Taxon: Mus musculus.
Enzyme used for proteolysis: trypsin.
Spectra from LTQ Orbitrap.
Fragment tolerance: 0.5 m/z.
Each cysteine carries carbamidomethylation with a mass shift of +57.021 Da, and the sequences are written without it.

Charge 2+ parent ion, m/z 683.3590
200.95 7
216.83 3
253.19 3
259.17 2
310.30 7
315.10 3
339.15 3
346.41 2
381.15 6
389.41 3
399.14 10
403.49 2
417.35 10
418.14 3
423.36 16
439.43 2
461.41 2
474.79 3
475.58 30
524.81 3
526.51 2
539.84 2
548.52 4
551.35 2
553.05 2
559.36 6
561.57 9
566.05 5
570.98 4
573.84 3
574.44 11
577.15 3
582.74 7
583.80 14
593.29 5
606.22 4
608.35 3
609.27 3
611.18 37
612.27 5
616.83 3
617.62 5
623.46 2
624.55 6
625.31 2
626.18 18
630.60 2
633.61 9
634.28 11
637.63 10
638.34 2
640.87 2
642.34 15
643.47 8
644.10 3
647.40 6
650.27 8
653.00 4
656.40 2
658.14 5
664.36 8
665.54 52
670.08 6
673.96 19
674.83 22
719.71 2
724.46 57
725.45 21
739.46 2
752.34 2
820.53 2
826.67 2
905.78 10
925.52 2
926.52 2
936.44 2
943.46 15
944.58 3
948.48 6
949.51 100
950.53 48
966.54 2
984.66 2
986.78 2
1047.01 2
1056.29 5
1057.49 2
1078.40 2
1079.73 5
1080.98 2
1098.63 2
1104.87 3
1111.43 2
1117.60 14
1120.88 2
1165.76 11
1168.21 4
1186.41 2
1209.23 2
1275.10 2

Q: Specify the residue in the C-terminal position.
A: R (arginine).

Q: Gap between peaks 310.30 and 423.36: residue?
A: A difference of 113.06 is observed; it matches leucine or isoleucine (L/I), residue mass 113.08.

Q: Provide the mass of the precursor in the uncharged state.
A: Result 1364.703 Da; calc: (m/z − 1.00728) × 2.

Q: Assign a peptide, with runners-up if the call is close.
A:
* VTSEPQPGFLER[Label:13C(6)] (prob. 99%)

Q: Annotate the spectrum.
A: 310.30 y2, 423.36 y3, 724.46 y6, 949.51 y8, 475.58 y8²⁺, 1165.76 y10, 583.80 y10²⁺, 634.28 y11²⁺, 417.35 b4, 642.34 b6, 739.46 b7, 943.46 b9, 574.44 y10-H2O²⁺, 399.14 b4-H2O, 643.47 b6+i, 725.45 y6+i, 944.58 b9+i, 950.53 y8+i

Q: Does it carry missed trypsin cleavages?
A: It has none.

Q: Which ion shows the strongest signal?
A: The annotation at m/z 949.51 is y8, which stands for the last 8 residues (PQPGFLER), charge 1+.